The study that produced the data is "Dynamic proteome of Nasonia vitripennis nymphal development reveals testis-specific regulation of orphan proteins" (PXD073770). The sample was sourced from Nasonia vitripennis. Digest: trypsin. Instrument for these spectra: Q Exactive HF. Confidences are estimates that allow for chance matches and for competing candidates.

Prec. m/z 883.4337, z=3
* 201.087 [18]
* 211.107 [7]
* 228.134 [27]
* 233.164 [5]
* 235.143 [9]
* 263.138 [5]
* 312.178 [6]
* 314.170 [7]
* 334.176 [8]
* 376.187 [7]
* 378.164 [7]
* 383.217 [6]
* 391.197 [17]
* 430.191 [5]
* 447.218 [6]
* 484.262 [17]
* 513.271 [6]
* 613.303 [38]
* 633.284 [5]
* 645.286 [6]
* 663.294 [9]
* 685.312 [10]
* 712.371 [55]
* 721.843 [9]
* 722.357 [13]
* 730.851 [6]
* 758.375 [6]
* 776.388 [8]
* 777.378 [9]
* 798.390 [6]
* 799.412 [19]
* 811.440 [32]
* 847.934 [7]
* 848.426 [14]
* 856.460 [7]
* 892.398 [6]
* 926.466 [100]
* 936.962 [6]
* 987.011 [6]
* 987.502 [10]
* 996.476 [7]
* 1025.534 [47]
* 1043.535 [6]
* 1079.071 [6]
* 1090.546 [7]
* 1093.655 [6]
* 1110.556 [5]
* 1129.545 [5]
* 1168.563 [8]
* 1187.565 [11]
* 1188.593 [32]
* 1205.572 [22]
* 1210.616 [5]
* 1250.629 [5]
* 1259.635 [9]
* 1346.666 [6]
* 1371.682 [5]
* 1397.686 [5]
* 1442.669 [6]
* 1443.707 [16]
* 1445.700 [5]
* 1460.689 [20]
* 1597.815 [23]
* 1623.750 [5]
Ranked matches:
- EAIDSFIKADDPSAYVDVVETAHR, probability 0.99
Modified residues: none
Formula: C116H178N30O41
Monoisotopic mass: 2647.2766 Da
Backbone bonds with an ion: 18 of 23
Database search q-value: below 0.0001
Source protein: Clathrin heavy chain (100114717, A0A7M7LK07)
Location: 1123-1146
Protein's organism: Nasonia vitripennis
Observed mass: 2647.279 Da
Residues whose order the peaks leave open: E1-A2, S5-F6, K8-D10, H23-R24
Fragment matches:
mz,ion
312.18,y2
383.22,y3
484.26,y4
613.30,y5
712.37,y6
811.44,y7
926.47,y8
1025.53,y9
513.27,y9^2
1188.59,y10
1259.64,y11
1346.67,y12
1443.71,y13
722.36,y13^2
936.96,y17^2
1110.56,y20^2
201.09,b2
314.17,b3
663.29,b6
776.39,b7
1090.55,b10
1205.57,b11
1460.69,b14
730.85,b14^2
1623.75,b15
645.29,b6-H2O
758.38,b7-H2O
1187.57,b11-H2O
1442.67,b14-H2O
721.84,b14-H2O^2
235.14,internal YV-CO
263.14,internal YV
334.18,internal AYV
378.16,internal YVD
430.19,internal KADD
633.28,internal PSAYVD